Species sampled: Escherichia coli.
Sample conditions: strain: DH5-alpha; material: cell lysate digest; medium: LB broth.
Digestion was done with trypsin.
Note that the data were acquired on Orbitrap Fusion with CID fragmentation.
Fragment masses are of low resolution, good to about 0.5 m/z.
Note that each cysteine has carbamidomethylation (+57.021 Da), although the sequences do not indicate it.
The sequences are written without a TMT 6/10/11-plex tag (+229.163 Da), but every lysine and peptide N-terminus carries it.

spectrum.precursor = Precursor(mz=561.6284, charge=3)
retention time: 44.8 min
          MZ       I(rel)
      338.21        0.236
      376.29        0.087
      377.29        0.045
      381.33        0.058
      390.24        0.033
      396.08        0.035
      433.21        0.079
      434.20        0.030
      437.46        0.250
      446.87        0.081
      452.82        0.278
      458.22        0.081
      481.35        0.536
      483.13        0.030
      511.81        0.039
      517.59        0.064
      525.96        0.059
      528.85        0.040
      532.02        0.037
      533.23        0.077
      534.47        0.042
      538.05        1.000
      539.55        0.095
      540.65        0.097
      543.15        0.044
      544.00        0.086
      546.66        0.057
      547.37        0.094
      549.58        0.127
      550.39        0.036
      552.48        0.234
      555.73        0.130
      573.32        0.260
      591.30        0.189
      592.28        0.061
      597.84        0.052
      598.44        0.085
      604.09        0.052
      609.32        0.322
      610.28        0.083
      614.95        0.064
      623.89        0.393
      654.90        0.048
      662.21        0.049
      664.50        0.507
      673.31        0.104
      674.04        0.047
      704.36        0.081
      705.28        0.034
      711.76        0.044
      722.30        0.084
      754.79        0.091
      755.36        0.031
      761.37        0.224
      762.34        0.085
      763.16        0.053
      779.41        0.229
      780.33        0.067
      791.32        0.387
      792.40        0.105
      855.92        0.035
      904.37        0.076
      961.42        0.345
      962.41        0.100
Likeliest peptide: DMGEEIGLATVYR
Confidence: secure, 99%
Elemental formula: C70[13C]4H120N17[15N]O24S
Monoisotopic mass: 1681.8548 Da
Error: +5.1 ppm
Matched intensity: 73%
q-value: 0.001
From protein: Ferric uptake regulation protein (fur, P0A9B1)
Species: Escherichia coli
Precursor neutral mass: 1681.863 Da
What each peak is: 538.05 is b8++, 481.35 is b7++, 664.50 is b11-H2O++, 623.89 is b10++, 791.32 is b5+, 961.42 is b7+, 609.32 is y5+, 452.82 is b6++, 573.32 is b9++, 338.21 is y2+, 779.41 is y7+, 761.37 is y7-H2O+, 591.30 is y5-H2O+, 555.73 is parent-H2O+++, 792.40 is b5+ isotope, 673.31 is b11++, 962.41 is b7+ isotope, 754.79 is b12++, 762.34 is y7-H2O+ isotope, 722.30 is y6+, 610.28 is y5+ isotope, 446.87 is y8++, 704.36 is y6-H2O+, 458.22 is b2-H2O+, 533.23 is b3+, 904.37 is b6+, 780.33 is y7+ isotope, 662.21 is b4+, 705.28 is y6-H2O+ isotope, 390.24 is y7++